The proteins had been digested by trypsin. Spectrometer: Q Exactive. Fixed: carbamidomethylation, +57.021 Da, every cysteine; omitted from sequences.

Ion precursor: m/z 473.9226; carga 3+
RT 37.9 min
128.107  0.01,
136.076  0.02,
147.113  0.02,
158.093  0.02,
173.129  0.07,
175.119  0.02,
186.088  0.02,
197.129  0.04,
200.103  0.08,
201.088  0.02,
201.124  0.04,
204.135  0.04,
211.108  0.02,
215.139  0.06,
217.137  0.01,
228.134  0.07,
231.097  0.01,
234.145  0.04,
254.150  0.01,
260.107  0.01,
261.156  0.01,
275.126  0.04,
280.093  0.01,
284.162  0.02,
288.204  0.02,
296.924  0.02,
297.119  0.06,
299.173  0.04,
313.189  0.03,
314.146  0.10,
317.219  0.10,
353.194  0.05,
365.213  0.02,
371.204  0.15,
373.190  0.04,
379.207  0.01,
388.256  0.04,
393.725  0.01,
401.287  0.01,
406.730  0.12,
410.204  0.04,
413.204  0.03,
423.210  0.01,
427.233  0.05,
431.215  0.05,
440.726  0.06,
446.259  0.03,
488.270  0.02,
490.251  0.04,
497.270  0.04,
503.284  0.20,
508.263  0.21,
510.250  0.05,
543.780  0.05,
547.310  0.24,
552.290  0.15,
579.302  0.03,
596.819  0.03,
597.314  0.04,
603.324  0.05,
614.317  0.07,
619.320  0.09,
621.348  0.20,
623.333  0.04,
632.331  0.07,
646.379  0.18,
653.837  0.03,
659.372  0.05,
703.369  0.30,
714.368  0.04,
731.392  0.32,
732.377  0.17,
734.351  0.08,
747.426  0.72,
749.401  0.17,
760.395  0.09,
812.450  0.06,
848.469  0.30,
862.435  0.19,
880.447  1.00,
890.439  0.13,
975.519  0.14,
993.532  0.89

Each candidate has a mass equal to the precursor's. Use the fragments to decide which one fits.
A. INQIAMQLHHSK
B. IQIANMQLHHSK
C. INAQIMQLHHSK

Choice C, INAQIMQLHHSK. b and y ion matches: 11 for A, 9 for B and 15 for C.

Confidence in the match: 99%
Assignments: y1 (147.11), y2 (234.15), y3 (371.20), y4 (508.26), y5 (621.35), y6 (749.40), y7 (880.45), y7++ (440.73), y8 (993.53), y8++ (497.27), y10++ (596.82), y11++ (653.84), b2 (228.13), b3 (299.17), b4 (427.23), y3-H2O (353.19), y4-H2O (490.25), y6-H2O (731.39), y6-NH3 (732.38), y7-H2O (862.44), y8-H2O (975.52), y9-H2O++ (552.29), b2-NH3 (211.11), b4-NH3 (410.20), internal NA-CO (158.09), internal NA (186.09), internal AQ (200.10), internal MQ (260.11), internal HH (275.13), internal AQI (313.19), internal NAQ (314.15), internal QIM (373.19), internal QLH (379.21), internal MQLH (510.25)